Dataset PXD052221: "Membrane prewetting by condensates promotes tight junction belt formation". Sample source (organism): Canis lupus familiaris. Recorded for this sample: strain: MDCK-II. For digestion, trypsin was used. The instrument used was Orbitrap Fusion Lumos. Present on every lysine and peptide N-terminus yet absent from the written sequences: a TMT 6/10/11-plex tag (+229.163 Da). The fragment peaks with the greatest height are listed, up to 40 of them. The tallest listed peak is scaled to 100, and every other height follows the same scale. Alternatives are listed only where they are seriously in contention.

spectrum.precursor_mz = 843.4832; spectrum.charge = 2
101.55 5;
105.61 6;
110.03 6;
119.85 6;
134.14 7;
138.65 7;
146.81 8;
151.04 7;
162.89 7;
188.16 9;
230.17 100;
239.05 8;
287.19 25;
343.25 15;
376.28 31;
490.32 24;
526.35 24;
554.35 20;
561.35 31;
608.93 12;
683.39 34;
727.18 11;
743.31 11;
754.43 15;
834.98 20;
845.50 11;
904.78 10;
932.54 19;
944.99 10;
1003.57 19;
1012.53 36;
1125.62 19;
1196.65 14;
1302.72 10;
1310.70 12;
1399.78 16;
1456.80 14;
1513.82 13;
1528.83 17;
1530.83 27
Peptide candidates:
- GPGLEASGNIANK	99%
PTMs: only the fixed ones
Elemental formula: C67[13C]8H126N18[15N]2O23
Error: +0.3 ppm
Intensity explained: 69%
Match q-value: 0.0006
Protein match: Filamin B (FLNB, A0A8C0PEU4)
Protein positions: 361-373
Protein's organism: Canis lupus
Matched peaks: 230.17: cleaved tag, 1012.53: b9, 683.39: b5, 376.28: y1, 561.35: y3, 287.19: b1, 490.32: y2, 526.35: a4, 554.35: b4, 834.98: precursor-NH3^2, 932.54: y7, 1003.57: y8, 1125.62: b10, 1399.78: y12, 754.43: b6, 1196.65: b11, 1310.70: b12, 845.50: y6, 1302.72: y11